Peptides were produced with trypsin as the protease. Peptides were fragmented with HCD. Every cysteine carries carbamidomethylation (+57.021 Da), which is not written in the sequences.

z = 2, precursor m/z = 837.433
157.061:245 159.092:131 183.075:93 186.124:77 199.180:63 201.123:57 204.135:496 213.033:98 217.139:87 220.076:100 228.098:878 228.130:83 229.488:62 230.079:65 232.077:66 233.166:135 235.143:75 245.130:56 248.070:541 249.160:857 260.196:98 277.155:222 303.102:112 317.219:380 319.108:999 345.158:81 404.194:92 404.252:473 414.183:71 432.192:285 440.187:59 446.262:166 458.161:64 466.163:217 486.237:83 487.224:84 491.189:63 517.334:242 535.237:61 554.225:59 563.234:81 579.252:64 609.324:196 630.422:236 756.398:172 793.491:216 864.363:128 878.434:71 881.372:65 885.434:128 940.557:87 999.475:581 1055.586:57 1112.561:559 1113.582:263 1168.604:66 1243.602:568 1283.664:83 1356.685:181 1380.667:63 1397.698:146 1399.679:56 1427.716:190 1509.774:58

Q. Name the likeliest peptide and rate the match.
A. YLNDNNFYIISIGK
Certainty: 99%
Other possibilities: none

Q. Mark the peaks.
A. y2 = 204.14 | y3 = 317.22 | y4 = 404.25 | y5 = 517.33 | y6 = 630.42 | y7 = 793.49 | y8 = 940.56 | y11 = 1283.66 | y12 = 1397.70 | b2 = 277.16 | b7 = 881.37 | y2-H2O = 186.12 | y12-NH3 = 1380.67 | b7-NH3 = 864.36 | a2 = 249.16 | int NDNN = 458.16 | int DNNF = 491.19
Likely interfering peptide: SCALMINEFYEGIK [z=2] - b2 = 248.07 | y2 = 260.20 | b3 = 319.11 | b4 = 432.19 | y4 = 446.26 | b5 = 563.23 | y5 = 609.32 | y6 = 756.40 | y7 = 885.43 | y8 = 999.48 | y9 = 1112.56 | y10 = 1243.60 | y11 = 1356.69